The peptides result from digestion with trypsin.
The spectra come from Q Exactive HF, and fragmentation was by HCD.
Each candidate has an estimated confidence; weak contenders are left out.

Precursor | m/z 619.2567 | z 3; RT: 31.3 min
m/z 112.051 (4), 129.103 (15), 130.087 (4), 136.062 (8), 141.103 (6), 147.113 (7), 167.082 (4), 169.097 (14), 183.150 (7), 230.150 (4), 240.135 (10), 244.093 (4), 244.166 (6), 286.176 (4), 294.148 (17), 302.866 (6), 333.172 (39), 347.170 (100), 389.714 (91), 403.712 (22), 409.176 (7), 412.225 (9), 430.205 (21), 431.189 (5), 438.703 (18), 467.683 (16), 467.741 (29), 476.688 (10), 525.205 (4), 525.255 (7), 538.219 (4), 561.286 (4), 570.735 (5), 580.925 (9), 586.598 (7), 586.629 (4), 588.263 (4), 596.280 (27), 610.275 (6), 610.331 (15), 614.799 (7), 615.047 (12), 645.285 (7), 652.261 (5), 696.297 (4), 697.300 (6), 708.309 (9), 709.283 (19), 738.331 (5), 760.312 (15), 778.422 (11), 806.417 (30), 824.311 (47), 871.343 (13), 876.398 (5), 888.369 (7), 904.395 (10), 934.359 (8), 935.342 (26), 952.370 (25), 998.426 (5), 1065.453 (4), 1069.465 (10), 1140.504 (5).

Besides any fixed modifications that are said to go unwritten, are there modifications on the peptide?
Yes. Modification entry: phosphorylation on S6 and oxidation on M15.

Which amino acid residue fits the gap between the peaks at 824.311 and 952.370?
The gap is 128.059, which matches glutamine (Q), residue mass 128.059.

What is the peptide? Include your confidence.
- ASRDPS(ph)PIQDGNEDM(ox)K: near certain, 99%

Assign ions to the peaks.
b(7)-H3PO4^2+ = 347.170, y(7) = 824.311, b(8)-H3PO4 = 806.417, b(9)-H3PO4^2+ = 467.741, b(6)-H3PO4 = 596.280, y(8)-NH3 = 935.342, y(8) = 952.370, b(8)-H3PO4^2+ = 403.712, b(4) = 430.205, y(6) = 709.283, y(2) = 294.148, y(8)-H2O^2+ = 467.683, y(1)-H2O = 129.103, y(7)-CH4SO = 760.312, b(8) = 904.395, y(8)^2+ = 476.688, y(8)-H2O = 934.359, b(10)-H3PO4^2+ = 525.255, y(8)-CH4SO = 888.369, y(3) = 409.176, y(1) = 147.113, precursor-H3PO4^3+ = 586.598, y(6)-CH4SO = 645.285, y(5) = 652.261, a(8) = 876.398, int(QD) = 244.093, y(5)-CH4SO = 588.263, y(4) = 538.219, y(1)-NH3 = 130.087, y(2)-CH4SO = 230.150, y(9) = 1065.453